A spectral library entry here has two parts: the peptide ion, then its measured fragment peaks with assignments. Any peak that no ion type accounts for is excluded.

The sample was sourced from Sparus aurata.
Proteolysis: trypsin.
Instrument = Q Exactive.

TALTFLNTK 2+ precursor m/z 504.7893
74.060,0.188 [a1]
84.081,0.181 [K-NH3 immonium]
86.097,1.000 [L/I immonium]
87.055,0.054 [N immonium]
120.080,0.234 [F immonium]
129.102,0.198 [y1-H2O]
130.086,0.080 [y1-NH3]
145.096,0.386 [a2]
147.112,0.138 [y1]
173.091,0.306 [b2]
187.143,0.047 [internal LT-CO]
197.127,0.031 [internal LT-H2O]
215.138,0.058 [internal LT]
221.127,0.052 [internal TF-CO]
228.133,0.034 [internal LN]
248.159,0.045 [y2]
249.122,0.049 [internal TF]
286.174,0.029 [b3]
344.194,0.032 [y3-H2O]
345.174,0.023 [y3-NH3]
362.202,0.092 [y3]
475.286,0.056 [y4]
622.352,0.088 [y5]
723.398,0.118 [y6]
836.483,0.077 [y7]
Confidence in the match: confident